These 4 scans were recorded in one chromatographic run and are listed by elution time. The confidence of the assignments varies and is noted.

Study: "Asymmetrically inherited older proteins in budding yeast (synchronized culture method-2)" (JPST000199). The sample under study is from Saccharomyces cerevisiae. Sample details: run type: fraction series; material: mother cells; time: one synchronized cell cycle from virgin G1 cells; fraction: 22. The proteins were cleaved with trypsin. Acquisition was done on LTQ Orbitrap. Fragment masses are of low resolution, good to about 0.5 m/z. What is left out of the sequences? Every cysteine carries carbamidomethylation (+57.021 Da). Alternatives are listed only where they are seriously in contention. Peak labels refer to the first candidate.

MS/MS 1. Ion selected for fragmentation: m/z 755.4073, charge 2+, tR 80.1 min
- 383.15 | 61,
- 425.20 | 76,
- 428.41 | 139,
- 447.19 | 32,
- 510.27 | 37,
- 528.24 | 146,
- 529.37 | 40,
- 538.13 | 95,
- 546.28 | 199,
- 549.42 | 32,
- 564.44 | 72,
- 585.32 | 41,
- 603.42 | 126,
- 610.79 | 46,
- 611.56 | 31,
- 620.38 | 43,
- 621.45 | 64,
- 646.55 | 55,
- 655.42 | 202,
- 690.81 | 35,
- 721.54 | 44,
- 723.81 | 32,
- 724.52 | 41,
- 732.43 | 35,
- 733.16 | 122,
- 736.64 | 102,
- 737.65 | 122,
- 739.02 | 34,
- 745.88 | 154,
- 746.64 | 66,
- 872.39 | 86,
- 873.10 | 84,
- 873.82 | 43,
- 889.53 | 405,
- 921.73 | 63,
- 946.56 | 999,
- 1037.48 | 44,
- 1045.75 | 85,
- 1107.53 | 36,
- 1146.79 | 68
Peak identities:
y4	549.42
y5	620.38
y6	721.54
y8	889.53
y9	946.56
y10	1045.75
y11	1146.79
y12 2+	655.42
b5	564.44
b6	621.45
b4-H2O	447.19
b5-H2O	546.28
b6-H2O or y5-NH3	603.42
b9-H2O or y8-NH3	872.39
Sequences that fit:
#1 TVYTVGPATANFIR [firm, 99%]
Chemical formula: C69H108N18O20
Calculated mass: 1508.7987 Da
Bond coverage: 8 of 13
From protein: Uroporphyrinogen-III synthase (HEM4, P06174)
Protein positions: 96-109
Protein's organism: Saccharomyces cerevisiae
Stretches of unproven order: T1-V2, P7-A8, N11-R14

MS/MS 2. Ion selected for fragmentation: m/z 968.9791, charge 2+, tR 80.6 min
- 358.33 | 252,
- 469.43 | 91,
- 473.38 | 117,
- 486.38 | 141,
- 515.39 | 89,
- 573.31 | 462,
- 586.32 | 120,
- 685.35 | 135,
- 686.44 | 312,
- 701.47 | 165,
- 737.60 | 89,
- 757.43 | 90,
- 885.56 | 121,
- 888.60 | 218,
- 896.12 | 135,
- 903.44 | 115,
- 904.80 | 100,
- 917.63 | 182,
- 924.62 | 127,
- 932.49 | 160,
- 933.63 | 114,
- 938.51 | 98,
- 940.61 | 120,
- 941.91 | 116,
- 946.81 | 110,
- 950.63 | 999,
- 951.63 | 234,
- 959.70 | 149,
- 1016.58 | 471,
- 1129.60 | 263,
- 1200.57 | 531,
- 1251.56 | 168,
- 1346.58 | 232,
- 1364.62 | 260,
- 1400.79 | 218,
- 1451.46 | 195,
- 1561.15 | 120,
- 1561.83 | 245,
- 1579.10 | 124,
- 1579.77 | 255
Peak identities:
y3	358.33
y4	486.38
y5	573.31
y6	686.44
y7	757.43
y8	888.60
y9	1016.58
y10	1129.60
y11	1200.57
y13	1400.79
b12	1251.56
b13	1364.62
b15	1579.77
b9-H2O	903.44
b13-H2O	1346.58
b15-H2O	1561.83
Sequences that fit:
#1 TTSSCSIAIQMALSQPNK [firm, 99%]
Chemical formula: C79H137N23O29S2
Calculated mass: 1935.9394 Da
Bond coverage: 10 of 17
From protein: ATPase GET3 (GET3, Q12154)
Protein positions: 32-49
Protein's organism: Saccharomyces cerevisiae
Stretches of unproven order: T1-C5, S6-I7, P16-K18

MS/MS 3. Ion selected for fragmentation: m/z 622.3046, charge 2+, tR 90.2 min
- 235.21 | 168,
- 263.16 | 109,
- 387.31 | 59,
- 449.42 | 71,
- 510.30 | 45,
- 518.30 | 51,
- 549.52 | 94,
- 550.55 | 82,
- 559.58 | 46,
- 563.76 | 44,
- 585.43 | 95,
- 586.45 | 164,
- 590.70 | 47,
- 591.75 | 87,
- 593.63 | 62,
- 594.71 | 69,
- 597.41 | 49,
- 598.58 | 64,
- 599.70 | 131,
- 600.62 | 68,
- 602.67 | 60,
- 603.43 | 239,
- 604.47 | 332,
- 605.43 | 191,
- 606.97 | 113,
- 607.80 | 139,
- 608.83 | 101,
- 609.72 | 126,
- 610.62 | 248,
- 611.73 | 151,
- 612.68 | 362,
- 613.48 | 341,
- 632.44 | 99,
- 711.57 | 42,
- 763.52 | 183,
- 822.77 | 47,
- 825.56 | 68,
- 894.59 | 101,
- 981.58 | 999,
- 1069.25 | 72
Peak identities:
y3	387.31
y4	518.30
y5	632.44
y6	763.52
y7	894.59
y8	981.58
b2	263.16
a2	235.21
Sequences that fit:
#1 YVSMMNMIVR [firm, 99%]
Chemical formula: C53H90N14O14S3
Calculated mass: 1242.5923 Da
Bond coverage: 6 of 9
From protein: DNA replication licensing factor MCM6 (MCM6, P53091)
Protein positions: 909-918
Protein's organism: Saccharomyces cerevisiae
Stretches of unproven order: Y1-V2, I8-R10

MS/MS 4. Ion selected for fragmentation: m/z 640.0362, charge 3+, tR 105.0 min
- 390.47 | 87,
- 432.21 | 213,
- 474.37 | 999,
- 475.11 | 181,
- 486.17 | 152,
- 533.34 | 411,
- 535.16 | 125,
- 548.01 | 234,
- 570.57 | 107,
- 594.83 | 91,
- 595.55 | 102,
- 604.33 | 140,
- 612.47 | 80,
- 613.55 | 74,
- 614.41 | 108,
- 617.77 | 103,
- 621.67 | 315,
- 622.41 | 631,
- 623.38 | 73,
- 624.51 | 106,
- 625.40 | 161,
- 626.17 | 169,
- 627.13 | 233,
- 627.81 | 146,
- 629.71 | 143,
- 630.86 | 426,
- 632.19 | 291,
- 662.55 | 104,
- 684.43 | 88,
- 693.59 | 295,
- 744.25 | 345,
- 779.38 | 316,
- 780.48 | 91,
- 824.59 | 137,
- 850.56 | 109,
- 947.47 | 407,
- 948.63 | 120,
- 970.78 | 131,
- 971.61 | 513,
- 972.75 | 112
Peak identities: no ion series assigned
Sequences that fit: unassigned